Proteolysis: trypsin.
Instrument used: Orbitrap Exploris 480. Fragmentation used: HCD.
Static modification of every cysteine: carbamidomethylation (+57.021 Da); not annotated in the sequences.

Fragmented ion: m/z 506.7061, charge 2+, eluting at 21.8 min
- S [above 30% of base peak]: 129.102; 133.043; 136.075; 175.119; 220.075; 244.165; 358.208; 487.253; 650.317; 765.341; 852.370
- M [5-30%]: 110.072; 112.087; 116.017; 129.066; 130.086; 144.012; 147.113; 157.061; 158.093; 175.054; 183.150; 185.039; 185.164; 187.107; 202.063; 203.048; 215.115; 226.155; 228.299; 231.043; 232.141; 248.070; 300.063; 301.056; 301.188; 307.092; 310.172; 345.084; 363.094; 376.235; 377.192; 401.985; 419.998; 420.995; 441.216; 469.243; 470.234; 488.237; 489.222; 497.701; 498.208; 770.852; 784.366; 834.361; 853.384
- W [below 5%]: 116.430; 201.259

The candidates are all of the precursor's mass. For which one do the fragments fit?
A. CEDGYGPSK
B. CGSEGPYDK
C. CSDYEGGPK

Pick C, CSDYEGGPK.

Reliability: 0.99
Ions assigned: 147.113 is y1, 244.165 is y2, 301.188 is y3, 358.208 is y4, 487.253 is y5, 650.317 is y6, 765.341 is y7, 852.370 is y8, 248.070 is b2, 363.094 is b3, 129.102 is y1-18, 130.086 is y1-17, 226.155 is y2-18, 469.243 is y5-18, 834.361 is y8-18, 345.084 is b3-18, 133.043 is a1, 220.075 is a2, 497.701 is p-18^2, 136.075 is imm Y